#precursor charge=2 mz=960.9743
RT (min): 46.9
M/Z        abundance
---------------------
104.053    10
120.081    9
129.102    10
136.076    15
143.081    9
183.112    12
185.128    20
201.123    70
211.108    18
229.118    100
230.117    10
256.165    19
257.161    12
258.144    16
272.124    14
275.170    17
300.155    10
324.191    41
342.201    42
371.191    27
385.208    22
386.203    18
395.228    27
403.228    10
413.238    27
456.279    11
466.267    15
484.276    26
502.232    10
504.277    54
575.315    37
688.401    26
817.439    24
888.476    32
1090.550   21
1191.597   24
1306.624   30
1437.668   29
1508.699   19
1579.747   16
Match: EVIAAMDTMAAELATQQK, 99%
Formula: C80H137N21O29S2
Calculated mass: 1919.9332 Da
Intensity explained: 90%
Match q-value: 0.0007
Source protein: NADP-dependent oxidoreductase domain-containing protein (PCOR1329_LOCUS298, A0ABN9P765)
Protein positions: 420-437
Neutral mass: 1919.934 Da
Fragment ions:
104.053 Imm-M
129.102 y1-H2O
143.081 internal AA
185.128 internal IA
201.123 a2
211.108 b2-H2O
229.118 b2
256.165 internal IAA
257.161 y2-H2O
258.144 y2-NH3
272.124 internal AAE
275.170 y2
324.191 b3-H2O
342.201 b3
385.208 internal AAEL
386.203 y3-NH3
395.228 b4-H2O
403.228 y3
413.238 b4
456.279 a5
466.267 b5-H2O
484.276 b5
504.277 y4
575.315 y5
688.401 y6
817.439 y7
888.476 y8
1090.550 y10
1191.597 y11
1306.624 y12
1437.668 y13
1508.699 y14
1579.747 y15

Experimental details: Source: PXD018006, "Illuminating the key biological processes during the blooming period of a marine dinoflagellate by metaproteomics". The biological source of the sample is Prorocentrum donghaiense. Sample conditions: material: cells (field phytoplankton); setting: coastal sea, dinoflagellate bloom area; extract: tryptic peptides, high-pH reversed-phase fraction. Digestion was done with trypsin. Measured on Q Exactive HF (HCD).